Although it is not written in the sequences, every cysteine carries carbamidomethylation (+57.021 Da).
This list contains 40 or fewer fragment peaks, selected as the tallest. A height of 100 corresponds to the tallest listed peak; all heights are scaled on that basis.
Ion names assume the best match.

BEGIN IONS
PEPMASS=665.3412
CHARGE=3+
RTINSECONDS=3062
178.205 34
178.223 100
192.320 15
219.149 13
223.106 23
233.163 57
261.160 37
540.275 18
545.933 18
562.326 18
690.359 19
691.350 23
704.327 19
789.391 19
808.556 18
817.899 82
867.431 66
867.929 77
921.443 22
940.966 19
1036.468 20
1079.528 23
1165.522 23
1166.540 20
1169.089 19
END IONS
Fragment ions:
a2	233.163
b2	261.160
y4	562.326
y5	691.350
y10++	704.327
y12++	789.391
y13++	817.899
y14++	867.431
y14++ isotope	867.929
y7	921.443
y15++	940.966
y8	1036.468
y9	1165.522
Top candidate: IFVGGIK(gg)EDTEEHHLR (prob. 0.50) or LFVGGIK(gg)EDTEEHHLR (prob. 0.50)
Mass alone cannot separate the I and L versions.

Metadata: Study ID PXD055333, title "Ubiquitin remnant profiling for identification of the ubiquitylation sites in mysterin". The analysed material came from Homo sapiens. Experimental condition: strain: HEK293T; material: cells; genotype: mysterin ATPase mutant (K2426A/K2775A) overexpression; extract: K-ε-GG ubiquitin remnant peptide enrichment. Digestion protease: trypsin. The mass spectrometer used was Orbitrap Fusion Lumos, with HCD as the fragmentation method.